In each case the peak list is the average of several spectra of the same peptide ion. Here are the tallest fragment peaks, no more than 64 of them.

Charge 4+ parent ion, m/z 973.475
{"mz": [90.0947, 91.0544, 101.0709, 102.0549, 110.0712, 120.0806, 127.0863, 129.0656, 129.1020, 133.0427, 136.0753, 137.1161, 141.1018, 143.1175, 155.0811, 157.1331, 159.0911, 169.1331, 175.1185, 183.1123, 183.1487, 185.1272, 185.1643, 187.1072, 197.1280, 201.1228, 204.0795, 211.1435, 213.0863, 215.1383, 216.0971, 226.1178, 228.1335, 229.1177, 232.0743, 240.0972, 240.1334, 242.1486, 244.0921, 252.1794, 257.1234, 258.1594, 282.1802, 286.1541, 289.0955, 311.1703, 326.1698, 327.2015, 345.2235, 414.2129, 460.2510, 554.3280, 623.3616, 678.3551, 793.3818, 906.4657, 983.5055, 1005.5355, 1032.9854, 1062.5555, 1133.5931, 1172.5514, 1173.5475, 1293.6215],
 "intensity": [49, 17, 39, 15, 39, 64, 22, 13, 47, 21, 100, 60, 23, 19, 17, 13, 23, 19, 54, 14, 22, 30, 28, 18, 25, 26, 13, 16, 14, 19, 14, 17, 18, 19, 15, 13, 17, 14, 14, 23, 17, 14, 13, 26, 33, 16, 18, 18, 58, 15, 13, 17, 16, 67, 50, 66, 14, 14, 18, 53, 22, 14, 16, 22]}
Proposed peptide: VWQQQGGKAPAMMAGHSLGEYSALVC[Carbamidomethyl]AGVIDFADAVR [90%]
Bond coverage: 14 of 36
Protein match: Malonyl CoA-acyl carrier protein transacylase (fabD, P0AAI9)
Location: 76-112
Taxon: Escherichia coli
Order not shown by the fragments: V1-W2, Q4-A9, P10-E20, Y21-V25, F32-A33, A35-V36
Matched peaks:
101.07,Q immonium
102.05,E immonium
110.07,H immonium
120.08,F immonium
129.07,internal AG
133.04,C(cam) immonium
136.08,Y immonium
157.13,internal AL-CO
159.09,W immonium
175.12,y1
183.11,internal SL-H2O
185.13,internal AL
201.12,internal SL
204.08,internal C[Carbamidomethyl]A-CO
228.13,internal AGV
229.12,internal ID
232.07,internal C[Carbamidomethyl]A
240.13,internal APA
257.12,internal QQ
258.16,a2
286.15,b2
289.10,internal C[Carbamidomethyl]AG
345.22,y3
414.21,b3
460.25,y4
678.36,y6
793.38,y7
906.47,y8
983.51,b9
1005.54,y9
1032.99,b20++
1062.56,y10
1133.59,y11
1293.62,y12

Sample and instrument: The analysed material came from Escherichia coli. Fragmentation by HCD.